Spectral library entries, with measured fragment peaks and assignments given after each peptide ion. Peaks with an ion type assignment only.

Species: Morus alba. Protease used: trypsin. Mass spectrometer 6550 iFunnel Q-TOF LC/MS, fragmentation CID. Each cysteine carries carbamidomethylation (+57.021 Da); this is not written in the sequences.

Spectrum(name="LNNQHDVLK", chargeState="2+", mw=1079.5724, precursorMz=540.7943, mz_array=[86.097, 532.279, 484.257, 531.788, 129.101, 853.437, 342.175, 228.137, 934.483, 467.735, 821.390, 359.269], intensity_array=[100, 97, 87, 87, 77, 53, 53, 51, 45, 44, 41, 38], label=["immonium L/I", "parent-NH3++", "y8++", "parent-H2O++", "y1-H2O", "y7", "b3", "b2", "b8", "b8++", "b7", "y3"])
Probability correct: 0.95

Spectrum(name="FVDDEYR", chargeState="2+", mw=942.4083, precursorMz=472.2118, mz_array=[219.148, 697.280, 120.079, 247.145, 175.117, 338.178, 72.079, 796.341, 467.220, 136.074], intensity_array=[100, 80, 72, 44, 13, 13, 10, 9, 6, 4], label=["a2", "y5", "immonium F", "b2", "y1", "y2", "immonium V", "y6", "y3", "immonium Y"])
Probability correct: 0.99